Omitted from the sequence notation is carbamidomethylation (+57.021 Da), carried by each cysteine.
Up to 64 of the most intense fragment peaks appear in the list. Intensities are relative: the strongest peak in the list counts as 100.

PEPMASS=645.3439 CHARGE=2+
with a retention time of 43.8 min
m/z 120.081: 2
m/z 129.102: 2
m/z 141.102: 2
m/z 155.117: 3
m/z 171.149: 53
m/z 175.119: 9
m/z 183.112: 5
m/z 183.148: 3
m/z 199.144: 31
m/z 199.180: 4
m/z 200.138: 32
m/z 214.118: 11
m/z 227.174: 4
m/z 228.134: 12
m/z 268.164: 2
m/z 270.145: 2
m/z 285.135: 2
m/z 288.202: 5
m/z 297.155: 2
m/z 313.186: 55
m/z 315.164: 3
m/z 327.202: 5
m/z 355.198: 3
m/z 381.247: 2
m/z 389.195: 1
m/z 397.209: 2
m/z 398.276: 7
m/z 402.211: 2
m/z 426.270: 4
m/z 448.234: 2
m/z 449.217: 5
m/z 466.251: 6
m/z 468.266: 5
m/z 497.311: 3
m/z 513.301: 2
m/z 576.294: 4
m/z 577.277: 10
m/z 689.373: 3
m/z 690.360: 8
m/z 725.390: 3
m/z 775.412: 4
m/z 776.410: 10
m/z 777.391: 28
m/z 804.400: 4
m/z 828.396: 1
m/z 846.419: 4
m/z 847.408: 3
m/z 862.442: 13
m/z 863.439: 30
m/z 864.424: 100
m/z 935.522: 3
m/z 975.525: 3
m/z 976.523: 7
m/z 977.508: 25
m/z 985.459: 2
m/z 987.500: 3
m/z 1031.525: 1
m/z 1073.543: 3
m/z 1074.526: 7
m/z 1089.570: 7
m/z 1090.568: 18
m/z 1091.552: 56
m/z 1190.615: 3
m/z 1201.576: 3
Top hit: VVNISSLQ(deam)CLR
Probability: 99%
Modified residues: deamidation on Q8; Chemical formula: C54H96N16O18S; Mass error: -5.9 ppm; Neutral mass: 1288.673 Da
Peaks accounted for: 171.149 -> a2, 175.119 -> y1, 199.144 -> b2, 200.138 -> internal-NI-CO, 214.118 -> internal-VN, 228.134 -> internal-NI, 288.202 -> y2, 297.155 -> internal-NIS-H2O, 313.186 -> b3, 315.164 -> internal-NIS, 327.202 -> internal-VNI, 389.195 -> y6++, 398.276 -> a4, 426.270 -> b4, 448.234 -> y3, 513.301 -> b5, 577.277 -> y4, 690.360 -> y5, 777.391 -> y6, 846.419 -> y7-H2O, 864.424 -> y7, 977.508 -> y8, 985.459 -> b9-NH3, 1073.543 -> y9-H2O, 1074.526 -> y9-NH3, 1091.552 -> y9, 1190.615 -> y10

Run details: The origin of the sample is Homo sapiens. Peptides were produced with trypsin as the protease. Note that fragmentation was by HCD.